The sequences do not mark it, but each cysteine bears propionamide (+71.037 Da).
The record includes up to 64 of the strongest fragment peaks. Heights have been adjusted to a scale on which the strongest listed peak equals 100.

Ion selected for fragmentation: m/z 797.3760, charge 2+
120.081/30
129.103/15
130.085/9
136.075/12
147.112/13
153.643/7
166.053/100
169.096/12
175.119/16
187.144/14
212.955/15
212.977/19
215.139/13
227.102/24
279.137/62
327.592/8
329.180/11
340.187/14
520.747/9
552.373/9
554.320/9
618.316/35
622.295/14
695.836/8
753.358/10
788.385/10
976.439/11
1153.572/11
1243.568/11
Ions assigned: y1 166.053; y2 279.137; y5 618.316; immonium F 120.081; int(EP) 227.102; a2 187.144; int(PEL) 340.187; b2 215.139; b3 329.180; b9 976.439; y5-CH4SO 554.320
Best match: TLNFNAEGEPELLM[Oxidation] (0.90)
Modified residues: oxidation on M14 | Molecular formula: C69H108N16O25S | Theoretical neutral mass: 1592.7392 Da | Matched intensity: 61% | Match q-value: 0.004 | Source protein: Carbonic anhydrase 2 (CA2, P00921) | Residues: 227-240 | Organism: Bos taurus | Measured neutral mass: 1592.737 Da

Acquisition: The biological material was derived from Bos taurus. Conditions of this sample: strain: German Holstein; material: kidney cortex and medulla; medium: total mixed ration, 15% crude protein. The digesting enzyme was trypsin. Measured on Q Exactive HF.